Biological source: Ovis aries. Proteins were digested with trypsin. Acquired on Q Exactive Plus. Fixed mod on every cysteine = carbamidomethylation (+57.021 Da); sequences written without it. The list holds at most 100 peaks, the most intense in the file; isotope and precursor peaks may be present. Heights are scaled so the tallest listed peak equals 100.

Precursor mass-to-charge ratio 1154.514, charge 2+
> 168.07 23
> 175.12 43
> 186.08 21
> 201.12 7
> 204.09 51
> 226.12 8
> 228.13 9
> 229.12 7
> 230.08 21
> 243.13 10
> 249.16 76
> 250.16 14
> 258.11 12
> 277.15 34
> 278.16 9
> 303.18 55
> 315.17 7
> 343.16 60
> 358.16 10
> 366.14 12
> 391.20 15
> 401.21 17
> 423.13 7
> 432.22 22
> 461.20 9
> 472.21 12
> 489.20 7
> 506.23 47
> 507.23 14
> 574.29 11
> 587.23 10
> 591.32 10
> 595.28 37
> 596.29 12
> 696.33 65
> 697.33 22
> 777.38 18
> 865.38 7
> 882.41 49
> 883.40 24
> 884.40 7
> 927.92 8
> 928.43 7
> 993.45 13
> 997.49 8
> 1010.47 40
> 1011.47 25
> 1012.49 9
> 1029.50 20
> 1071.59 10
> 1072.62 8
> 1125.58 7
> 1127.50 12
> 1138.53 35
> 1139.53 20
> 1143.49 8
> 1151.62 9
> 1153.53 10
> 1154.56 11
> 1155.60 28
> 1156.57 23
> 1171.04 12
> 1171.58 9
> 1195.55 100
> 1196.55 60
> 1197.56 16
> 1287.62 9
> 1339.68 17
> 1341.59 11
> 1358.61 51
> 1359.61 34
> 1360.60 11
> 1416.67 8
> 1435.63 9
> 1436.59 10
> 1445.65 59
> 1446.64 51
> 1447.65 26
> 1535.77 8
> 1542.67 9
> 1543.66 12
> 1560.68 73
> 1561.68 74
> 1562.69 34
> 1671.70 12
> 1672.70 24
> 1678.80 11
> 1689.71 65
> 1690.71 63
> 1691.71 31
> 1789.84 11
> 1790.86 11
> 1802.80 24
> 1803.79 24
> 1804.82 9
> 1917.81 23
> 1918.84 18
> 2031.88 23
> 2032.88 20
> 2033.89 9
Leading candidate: YINDLEDSYGQQWTYEQR
Reliability: confident
Modifications: none
Chemical formula: C102H142N26O36
Monoisotopic mass: 2307.0080 Da
Explained intensity: 76%
Bonds covered: 16 of 17
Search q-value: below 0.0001
Residues the ladder does not order: Y1-I2
Fragment annotation:
175.12 y1+
201.12 int DL-CO
228.13 int IN
229.12 int DL
230.08 int ND
243.13 int LE
249.16 a2+
250.16 a2+ isotope
258.11 int EQ
277.15 b2+
278.16 b2+ isotope
303.18 y2+
343.16 int IND
358.16 int DLE
391.20 b3+
432.22 y3+
472.21 int NDLE
489.20 b4-NH3+
506.23 b4+
507.23 b4+ isotope
595.28 y4+
596.29 y4+ isotope
696.33 y5+
697.33 y5+ isotope
865.38 y6-NH3+
882.41 y6+
993.45 y7-NH3+
1010.47 y7+
1011.47 y7+ isotope
1138.53 y8+
1139.53 y8+ isotope
1195.55 y9+
1196.55 y9+ isotope
1197.56 y9+ 2nd isotope
1341.59 y10-NH3+
1358.61 y10+
1359.61 y10+ isotope
1360.60 y10+ 2nd isotope
1445.65 y11+
1446.64 y11+ isotope
1447.65 y11+ 2nd isotope
1542.67 y12-H2O+
1543.66 y12-NH3+
1560.68 y12+
1561.68 y12+ isotope
1562.69 y12+ 2nd isotope
1671.70 y13-H2O+
1672.70 y13-NH3+
1689.71 y13+
1690.71 y13+ isotope
1691.71 y13+ 2nd isotope
1802.80 y14+
1803.79 y14+ isotope
1917.81 y15+
2031.88 y16+
2032.88 y16+ isotope
2033.89 y16+ 2nd isotope